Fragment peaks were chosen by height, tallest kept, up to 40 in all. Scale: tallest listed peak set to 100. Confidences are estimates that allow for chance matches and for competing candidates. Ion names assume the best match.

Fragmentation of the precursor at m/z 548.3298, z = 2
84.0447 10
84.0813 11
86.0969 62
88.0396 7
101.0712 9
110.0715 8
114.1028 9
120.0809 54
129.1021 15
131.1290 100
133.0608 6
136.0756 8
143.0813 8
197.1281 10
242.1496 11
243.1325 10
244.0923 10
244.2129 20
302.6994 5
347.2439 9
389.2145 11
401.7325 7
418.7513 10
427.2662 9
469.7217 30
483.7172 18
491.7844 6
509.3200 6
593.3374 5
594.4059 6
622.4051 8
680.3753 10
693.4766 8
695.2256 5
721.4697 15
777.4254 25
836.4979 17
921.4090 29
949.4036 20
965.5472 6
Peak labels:
- 509.3200: b4
- 622.4051: b5
- 721.4697: b6
- 836.4979: b7
- 418.7513: b7 2+
- 242.1496: y2-H2O
- 243.1325: y2-NH3
- 427.2662: y7-H2O 2+
- 302.6994: b5-H2O 2+
- 84.0447: a1
- 197.1281: a2
- 594.4059: a5
- 693.4766: a6
- 84.0813: K-NH3 immonium
- 86.0969: L/I immonium
- 88.0396: D immonium
- 101.0712: Q immonium
Leading candidate: (-17.03)-QIRKIVDQI
Confidence: 0.98
Lower-ranked matches: n/a
Modifications: cyclisation to pyroglutamate on the N-terminus
Precursor mass error: +0.2 ppm
Explained intensity: 34%
Bonds covered: 4 of 8
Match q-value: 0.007
Precursor neutral mass: 1094.645 Da
Order taken from the database: Q1-K4, Q8-I9

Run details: The origin of the sample is Homo sapiens. Conditions of this sample: material: kidney tumour tissue; clinical group: renal cell carcinoma; extract: HLA class I immunopeptides (W6/32 immunoprecipitation); fraction: 5. Protease digestion: not performed. For these measurements the instrument was Q Exactive HF.